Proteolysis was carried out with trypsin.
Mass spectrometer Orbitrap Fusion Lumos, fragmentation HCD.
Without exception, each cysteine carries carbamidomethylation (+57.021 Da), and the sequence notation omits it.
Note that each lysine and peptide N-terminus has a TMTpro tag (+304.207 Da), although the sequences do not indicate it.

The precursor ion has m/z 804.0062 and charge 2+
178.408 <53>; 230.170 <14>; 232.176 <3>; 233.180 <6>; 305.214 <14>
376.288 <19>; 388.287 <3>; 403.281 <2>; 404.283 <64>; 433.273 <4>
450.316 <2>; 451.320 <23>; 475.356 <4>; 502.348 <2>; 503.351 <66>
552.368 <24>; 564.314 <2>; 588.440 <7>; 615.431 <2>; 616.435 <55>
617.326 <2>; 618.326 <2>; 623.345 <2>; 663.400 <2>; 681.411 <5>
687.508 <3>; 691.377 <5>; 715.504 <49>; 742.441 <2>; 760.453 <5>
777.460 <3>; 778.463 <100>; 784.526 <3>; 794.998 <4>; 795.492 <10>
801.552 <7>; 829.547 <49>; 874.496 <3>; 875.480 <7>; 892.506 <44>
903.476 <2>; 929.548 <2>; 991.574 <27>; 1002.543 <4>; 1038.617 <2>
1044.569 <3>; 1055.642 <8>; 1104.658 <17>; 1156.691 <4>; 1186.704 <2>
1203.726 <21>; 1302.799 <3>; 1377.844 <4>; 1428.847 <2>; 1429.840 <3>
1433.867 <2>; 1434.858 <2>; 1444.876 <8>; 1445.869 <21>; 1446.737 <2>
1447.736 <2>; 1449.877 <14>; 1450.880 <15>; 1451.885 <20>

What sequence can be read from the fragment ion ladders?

Precursor at m/z 804.0062 and 2+, hence neutral mass 1605.998 Da.

The y series goes from the C-terminus, and its starting value is water plus a proton (19.018):
y1 451.320: +432.302 = K(+304.21)
y2 552.368: +101.048 = T
y3 681.411: +129.043 = E
y4 778.463: +97.052 = P
y5 892.506: +114.043 = N
y6 991.574: +99.068 = V
y7 1104.658: +113.084 = L/I
y8 1203.726: +99.068 = V
From the final y ion to the full peptide (MH+): 403.28 = V with the terminal +304.21

b series | from N-terminus | start H+ (1.007):
b1 404.283: +403.276 = V with the terminal +304.21
b2 503.351: +99.068 = V
b3 616.435: +113.084 = L/I
b4 715.504: +99.069 = V
b5 829.547: +114.043 = N
b7 1055.642: +226.095 = a gap (could be E + P, in either order)
b8 1156.691: +101.049 = T
End of the b ladder to MH+ - H2O: 432.30 = K(+304.21)

The peptide in the match is VVIVNPETK, at 1605.995 Da by calculation. The ladders do not distinguish L from I.

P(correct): 99%
Peak annotations: {"y1": 451.320, "y2": 552.368, "y3": 681.411, "y4": 778.463, "y5": 892.506, "y6": 991.574, "y7": 1104.658, "y8": 1203.726, "b1": 404.283, "b2": 503.351, "b3": 616.435, "b4": 715.504, "b5": 829.547, "b7": 1055.642, "b8": 1156.691, "y3-H2O": 663.400, "y4-H2O": 760.453, "y5-H2O": 874.496, "y5-NH3": 875.480, "y8-NH3": 1186.704, "b7-NH3": 1038.617, "a1": 376.288, "a2": 475.356, "a3": 588.440, "a4": 687.508, "a5": 801.552, "p-H2O²⁺": 794.998, "p-NH3²⁺": 795.492, "intact tag": 305.214}